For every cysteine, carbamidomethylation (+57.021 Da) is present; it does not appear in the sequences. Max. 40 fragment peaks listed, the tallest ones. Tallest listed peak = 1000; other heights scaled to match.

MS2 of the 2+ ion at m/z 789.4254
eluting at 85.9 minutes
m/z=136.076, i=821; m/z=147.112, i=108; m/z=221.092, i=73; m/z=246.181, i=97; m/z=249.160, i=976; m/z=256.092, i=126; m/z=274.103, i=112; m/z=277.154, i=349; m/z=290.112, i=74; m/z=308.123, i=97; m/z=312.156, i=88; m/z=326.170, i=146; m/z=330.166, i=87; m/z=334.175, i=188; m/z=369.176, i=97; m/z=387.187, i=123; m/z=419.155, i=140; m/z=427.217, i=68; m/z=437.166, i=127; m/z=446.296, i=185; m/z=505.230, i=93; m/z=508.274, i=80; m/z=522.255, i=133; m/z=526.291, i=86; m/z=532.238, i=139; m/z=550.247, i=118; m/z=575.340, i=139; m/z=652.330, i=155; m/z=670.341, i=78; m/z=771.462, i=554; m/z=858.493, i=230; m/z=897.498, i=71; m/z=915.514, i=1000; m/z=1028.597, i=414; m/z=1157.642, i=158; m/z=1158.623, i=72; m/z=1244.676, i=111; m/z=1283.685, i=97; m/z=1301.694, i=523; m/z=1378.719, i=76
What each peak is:
* 147.11 = y1
* 246.18 = y2
* 446.30 = y4
* 575.34 = y5
* 771.46 = y7
* 858.49 = y8
* 915.51 = y9
* 1028.60 = y10
* 1157.64 = y11
* 1244.68 = y12
* 1301.69 = y13
* 277.15 = b2
* 334.18 = b3
* 550.25 = b5
* 897.50 = y9-H2O
* 1283.69 = y13-H2O
* 532.24 = b5-H2O
* 249.16 = a2
* 522.26 = a5
* 221.09 = int. YG
* 256.09 = int. GSE-H2O
* 274.10 = int. GSE
* 290.11 = int. YGS-H2O
* 308.12 = int. YGS
* 312.16 = int. SEL-H2O
* 326.17 = int. PVE
* 330.17 = int. SEL
* 387.19 = int. GSEL
* 427.22 = int. PVET
* 437.17 = int. YGSE
* 526.29 = int. PVETV
* 136.08 = immonium Y
Leading candidate: IYGSELGSPVETVVK - very strong, 99%
Error: +0.9 ppm
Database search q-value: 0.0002
Residues the ladder does not order: I1-Y2, P9-V10, T12-V13

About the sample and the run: The sample under study is from Tenebrio molitor. Gonad proteins digested to peptides; EASY-nLC 1200 with C18 trap and 15 cm analytical column, 120-min gradient, Q Exactive HF, data-dependent acquisition. Experimental condition: material: ovary; time: 1 days post-eclosion. Digestion protease: trypsin. The instrument in this experiment was Q Exactive HF; ions were fragmented by HCD.